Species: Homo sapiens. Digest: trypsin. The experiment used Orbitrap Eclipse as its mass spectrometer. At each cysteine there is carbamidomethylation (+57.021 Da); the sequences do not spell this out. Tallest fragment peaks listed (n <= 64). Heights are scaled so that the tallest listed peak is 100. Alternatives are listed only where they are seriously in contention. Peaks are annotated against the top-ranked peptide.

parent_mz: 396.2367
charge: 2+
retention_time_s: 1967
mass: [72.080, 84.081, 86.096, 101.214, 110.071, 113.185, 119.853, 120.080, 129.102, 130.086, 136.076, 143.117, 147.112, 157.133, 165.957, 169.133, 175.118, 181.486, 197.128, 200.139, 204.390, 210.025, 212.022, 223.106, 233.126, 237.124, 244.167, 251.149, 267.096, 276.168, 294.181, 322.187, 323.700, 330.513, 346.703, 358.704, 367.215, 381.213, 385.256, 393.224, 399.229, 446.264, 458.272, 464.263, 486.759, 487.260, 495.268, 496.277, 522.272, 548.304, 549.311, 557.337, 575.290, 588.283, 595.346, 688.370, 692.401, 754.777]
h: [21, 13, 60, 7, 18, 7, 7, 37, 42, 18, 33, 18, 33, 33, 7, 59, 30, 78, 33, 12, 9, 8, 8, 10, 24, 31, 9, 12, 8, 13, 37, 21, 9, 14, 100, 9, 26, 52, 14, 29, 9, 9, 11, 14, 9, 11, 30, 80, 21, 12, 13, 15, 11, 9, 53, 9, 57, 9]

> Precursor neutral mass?
The neutral mass is 790.459 Da, from (m/z − 1.00728) × 2.

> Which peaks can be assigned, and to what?
imm. V 72.080
imm. K-NH3 84.081
imm. F 120.080
y1-H2O 129.102
y1-NH3 130.086
y1 147.112
a2 169.133
b2 197.128
y2-H2O 276.168
y2 294.181
y6 2+ 346.703
y4 496.277
y5 595.346
y6 692.401

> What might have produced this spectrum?
VPVTTFK
Confidence in the match: confident

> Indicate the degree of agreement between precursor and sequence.
Error -0.1 ppm vs. calculated m/z 396.2367.

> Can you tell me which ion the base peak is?
Peak m/z 346.703 -> y6 2+: the last 6 residues (PVTTFK), charge 2+.

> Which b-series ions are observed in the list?
b2.

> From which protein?
Large ribosomal subunit protein eL31 (RPL31, P62899), residues 109 to 115.